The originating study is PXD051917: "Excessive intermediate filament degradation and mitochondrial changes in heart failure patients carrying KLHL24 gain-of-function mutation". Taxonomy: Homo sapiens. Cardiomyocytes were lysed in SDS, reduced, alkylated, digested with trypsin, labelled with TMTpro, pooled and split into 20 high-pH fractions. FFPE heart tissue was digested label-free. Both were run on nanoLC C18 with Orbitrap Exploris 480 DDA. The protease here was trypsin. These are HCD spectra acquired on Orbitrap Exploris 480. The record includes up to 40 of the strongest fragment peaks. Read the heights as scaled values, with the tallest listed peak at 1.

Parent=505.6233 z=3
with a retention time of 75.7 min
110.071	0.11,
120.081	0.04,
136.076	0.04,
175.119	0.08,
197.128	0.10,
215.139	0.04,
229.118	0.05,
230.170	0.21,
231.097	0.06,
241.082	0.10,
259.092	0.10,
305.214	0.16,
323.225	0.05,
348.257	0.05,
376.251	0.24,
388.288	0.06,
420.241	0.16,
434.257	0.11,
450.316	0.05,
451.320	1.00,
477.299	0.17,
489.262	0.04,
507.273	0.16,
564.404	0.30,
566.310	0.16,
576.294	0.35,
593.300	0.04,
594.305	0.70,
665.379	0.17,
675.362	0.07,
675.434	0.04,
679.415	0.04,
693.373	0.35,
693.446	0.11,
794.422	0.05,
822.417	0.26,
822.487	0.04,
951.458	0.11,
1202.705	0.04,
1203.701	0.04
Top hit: (tmtpro)-DSSVEELK(tmtpro) 99%
Modifications: a TMTpro tag on the N-terminus and a TMTpro tag on K8; Calculated mass: 1513.8485 Da; Mass error: -0.3 ppm; Cleavages seen: 7 of 7; Species: Homo sapiens; Measured neutral mass: 1513.848 Da
Fragment assignments: {"451.320": "y1", "564.404": "y2", "693.446": "y3", "822.487": "y4", "420.241": "b1", "507.273": "b2", "594.305": "b3", "693.373": "b4", "822.417": "b5", "951.458": "b6", "675.434": "y3-H2O", "489.262": "b2-H2O", "576.294": "b3-H2O", "675.362": "b4-H2O", "566.310": "a3", "665.379": "a4", "794.422": "a5", "229.118": "int(VE)", "231.097": "int(EE-CO)", "241.082": "int(EE-H2O)", "259.092": "int(EE)", "305.214": "whole tag"}